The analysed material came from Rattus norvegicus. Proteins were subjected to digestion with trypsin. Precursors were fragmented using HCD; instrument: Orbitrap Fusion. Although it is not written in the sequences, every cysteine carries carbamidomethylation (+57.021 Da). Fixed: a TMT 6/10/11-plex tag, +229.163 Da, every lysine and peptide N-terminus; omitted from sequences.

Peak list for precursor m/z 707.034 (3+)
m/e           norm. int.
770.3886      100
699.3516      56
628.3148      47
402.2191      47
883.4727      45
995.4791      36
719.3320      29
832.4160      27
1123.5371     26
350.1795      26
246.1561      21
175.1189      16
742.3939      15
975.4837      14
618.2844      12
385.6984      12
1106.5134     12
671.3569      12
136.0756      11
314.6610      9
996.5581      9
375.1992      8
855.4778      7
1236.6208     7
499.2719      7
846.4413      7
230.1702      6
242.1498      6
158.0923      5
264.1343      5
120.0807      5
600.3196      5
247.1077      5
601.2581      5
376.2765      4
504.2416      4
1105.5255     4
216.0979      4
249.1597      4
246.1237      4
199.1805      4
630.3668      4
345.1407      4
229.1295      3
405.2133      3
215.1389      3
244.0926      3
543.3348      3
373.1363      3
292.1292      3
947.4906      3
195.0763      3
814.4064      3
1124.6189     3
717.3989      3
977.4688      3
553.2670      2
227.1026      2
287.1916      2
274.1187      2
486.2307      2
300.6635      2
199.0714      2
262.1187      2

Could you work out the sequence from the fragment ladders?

Precursor: m/z 707.034; charge: 3+; neutral mass: 2118.080 Da.

The y ladder begins at 19.018 (water plus a proton) and is read from the C-terminus:
y1 175.1189: +156.1011 = R
y2 246.1561: +71.0372 = A
y3 375.1992: +129.0431 = E
y4 504.2416: +129.0424 = E
y5 618.2844: +114.0428 = N
y6 719.3320: +101.0476 = T
y7 832.4160: +113.0840 = L/I
y8 995.4791: +163.0631 = Y
y9 1123.5371: +128.0580 = Q
y10 1236.6208: +113.0837 = L/I
What is left from the last y ion to MH+: 882.47 = a stretch of undetermined residues

Starting from a proton (1.007), the b series reads from the N-terminus:
b1 287.1916: +286.1843 = G with the terminal +229.16
b2 402.2191: +115.0275 = D
b3 499.2719: +97.0528 = P
b4 628.3148: +129.0429 = E
b5 699.3516: +71.0368 = A
b6 770.3886: +71.0370 = A
b7 883.4727: +113.0841 = L/I
b8 996.5581: +113.0854 = L/I
b9 1124.6189: +128.0608 = Q

This spectrum was matched to GDPEAALIQYLTNEEAR, which has a computed mass of 2118.080 Da. These steps cannot tell L from I.

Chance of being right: 99%
Assigned peaks: 175.12 y1, 246.16 y2, 375.20 y3, 504.24 y4, 618.28 y5, 719.33 y6, 832.42 y7, 995.48 y8, 1123.54 y9, 1236.62 y10, 287.19 b1, 402.22 b2, 499.27 b3, 628.31 b4, 699.35 b5, 770.39 b6, 883.47 b7, 996.56 b8, 1124.62 b9, 158.09 y1-NH3, 229.13 y2-NH3, 486.23 y4-H2O, 601.26 y5-NH3, 814.41 y7-H2O, 977.47 y8-H2O, 1105.53 y9-H2O, 1106.51 y9-NH3, 553.27 y9-H2O++, 600.32 a4, 671.36 a5, 742.39 a6, 855.48 a7, 215.14 int LT, 216.10 int TN, 227.10 int PE, 242.15 int IQ, 244.09 int NE, 264.13 int QY-CO, 292.13 int QY, 345.14 int TNE, 373.14 int NEE, 405.21 int IQY, 136.08 immonium Y, 230.17 whole tag